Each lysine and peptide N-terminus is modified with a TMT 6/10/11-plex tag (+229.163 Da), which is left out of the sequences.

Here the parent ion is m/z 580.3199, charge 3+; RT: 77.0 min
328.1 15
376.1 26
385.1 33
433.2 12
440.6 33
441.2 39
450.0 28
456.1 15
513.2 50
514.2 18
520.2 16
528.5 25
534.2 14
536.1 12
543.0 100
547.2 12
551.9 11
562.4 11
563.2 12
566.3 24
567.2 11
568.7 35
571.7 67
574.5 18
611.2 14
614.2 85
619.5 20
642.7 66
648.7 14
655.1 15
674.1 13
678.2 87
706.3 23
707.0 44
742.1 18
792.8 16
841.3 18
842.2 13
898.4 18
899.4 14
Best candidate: AGQVVTIWAAGAGATH, highly likely, 90%
Modifications: only the fixed ones
Chemical formula: C75[13C]4H124N21[15N]O22
Precursor mass error: +0.8 ppm
Intensity explained: 54%
Backbone bonds with an ion: 8 of 15
Protein's organism: Homo sapiens
Order taken from the database: A1-V5, T6-I7, T15-H16
Assignments:
328.1  y3
385.1  y4
456.1  y5
513.2  y6
655.1  y8
841.3  y9
528.5  y11^2+
898.4  b7
543.0  b8^2+
614.2  b10^2+
642.7  b11^2+
678.2  b12^2+
706.3  b13^2+
742.1  b14^2+
574.5  precursor-H2O^3+
514.2  y6 isotope

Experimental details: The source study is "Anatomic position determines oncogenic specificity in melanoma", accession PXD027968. Species: Homo sapiens. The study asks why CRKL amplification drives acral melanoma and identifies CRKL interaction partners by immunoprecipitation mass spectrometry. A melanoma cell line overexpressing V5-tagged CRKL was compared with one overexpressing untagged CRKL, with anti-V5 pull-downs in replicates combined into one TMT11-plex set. Sample conditions: strain: WM3918; material: melanoma cells; genotype: CRKL overexpression; extract: anti-V5 immunoprecipitation; multiplexed groups: V5-tagged CRKL bait (6 replicates) and untagged CRKL control (5 replicates). Protein digestion was performed with trypsin. Instrument and fragmentation method: Orbitrap Fusion Lumos, CID. Fragment m/z values are accurate only to about 0.5.